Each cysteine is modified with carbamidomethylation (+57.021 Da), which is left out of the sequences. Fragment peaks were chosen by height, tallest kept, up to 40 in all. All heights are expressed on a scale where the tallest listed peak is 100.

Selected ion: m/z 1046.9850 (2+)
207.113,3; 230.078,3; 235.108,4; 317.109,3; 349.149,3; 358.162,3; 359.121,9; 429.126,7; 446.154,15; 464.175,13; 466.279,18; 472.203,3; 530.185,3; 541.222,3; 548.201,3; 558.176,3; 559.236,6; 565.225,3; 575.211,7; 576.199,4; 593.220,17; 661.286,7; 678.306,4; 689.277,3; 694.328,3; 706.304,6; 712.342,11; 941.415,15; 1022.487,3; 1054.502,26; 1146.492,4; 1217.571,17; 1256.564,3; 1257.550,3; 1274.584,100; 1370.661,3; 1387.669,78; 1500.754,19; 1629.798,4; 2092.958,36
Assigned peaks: a2 at 207.11 | internal-ND at 230.08 | b2 at 235.11 | internal-SND at 317.11 | b3 at 349.15 | internal-DEI at 358.16 | internal-NDE at 359.12 | internal-SNDE at 446.15 | b4 at 464.18 | y3 at 466.28 | internal-NDEI at 472.20 | a5 at 565.23 | b5-H2O at 575.21 | b5-NH3 at 576.20 | b5 at 593.22 | a6 at 678.31 | b6-NH3 at 689.28 | b6 at 706.30 | y5 at 712.34 | y7 at 941.42 | y8 at 1054.50 | y9 at 1217.57 | y10-H2O at 1256.56 | y10-NH3 at 1257.55 | y10 at 1274.58 | y11 at 1387.67 | y12 at 1500.75 | y13 at 1629.80 | p at 2092.96
Likeliest peptide: FSNDEILGYLNDMDRYK
Certainty: 0.99
Modifications: none
Monoisotopic mass: 2091.9572 Da
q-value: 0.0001
Protein match: Uncharacterized protein (NVIE_012480, A0A060HPL3)
Protein positions: 26-42
Precursor neutral mass: 2091.955 Da

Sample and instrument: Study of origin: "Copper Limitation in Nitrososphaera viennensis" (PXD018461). Source species: Nitrososphaera viennensis EN76. The sample: strain: EN76; material: cells; treatment: copper limitation (TETA chelator); time: 13 days; extract: TRIzol protein extract. The digesting enzyme was trypsin. Instrument: Q Exactive Plus. Fragments with a clear isotope pattern were recalculated as singly charged ions.